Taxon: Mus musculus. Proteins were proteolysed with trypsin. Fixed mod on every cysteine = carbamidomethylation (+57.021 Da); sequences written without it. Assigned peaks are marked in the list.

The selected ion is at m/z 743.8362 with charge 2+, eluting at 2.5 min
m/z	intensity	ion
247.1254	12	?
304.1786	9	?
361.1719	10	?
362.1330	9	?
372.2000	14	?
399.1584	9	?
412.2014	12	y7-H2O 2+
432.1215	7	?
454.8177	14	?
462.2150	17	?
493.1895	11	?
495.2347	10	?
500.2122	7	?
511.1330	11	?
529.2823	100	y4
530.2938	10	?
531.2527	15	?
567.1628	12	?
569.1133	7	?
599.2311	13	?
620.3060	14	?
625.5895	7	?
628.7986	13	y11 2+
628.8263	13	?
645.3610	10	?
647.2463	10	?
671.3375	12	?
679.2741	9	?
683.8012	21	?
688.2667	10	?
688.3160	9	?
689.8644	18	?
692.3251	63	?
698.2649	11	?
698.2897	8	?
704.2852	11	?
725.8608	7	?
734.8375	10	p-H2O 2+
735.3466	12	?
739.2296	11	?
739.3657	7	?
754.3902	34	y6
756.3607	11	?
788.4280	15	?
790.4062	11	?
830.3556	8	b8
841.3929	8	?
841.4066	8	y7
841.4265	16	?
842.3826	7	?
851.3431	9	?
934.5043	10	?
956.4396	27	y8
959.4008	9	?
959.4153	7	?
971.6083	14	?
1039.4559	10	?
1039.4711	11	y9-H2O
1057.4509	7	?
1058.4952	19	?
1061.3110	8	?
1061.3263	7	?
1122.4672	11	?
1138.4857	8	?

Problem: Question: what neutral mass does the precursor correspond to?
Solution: The m/z less the proton mass (1.00728), all multiplied by 2, is 1485.658 Da.

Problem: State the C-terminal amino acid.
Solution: Arginine, symbol R.

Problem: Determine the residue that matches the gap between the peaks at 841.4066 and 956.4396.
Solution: Observed 115.0330, residue mass 115.0269, matched to aspartate (D).

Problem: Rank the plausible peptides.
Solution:
1. ETAQTDSPQPQER (confidence 90%)

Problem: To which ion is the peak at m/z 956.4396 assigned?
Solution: Assignment for m/z 956.4396: y8, i.e. the last 8 residues (DSPQPQER), charge 1+.

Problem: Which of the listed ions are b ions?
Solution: b8.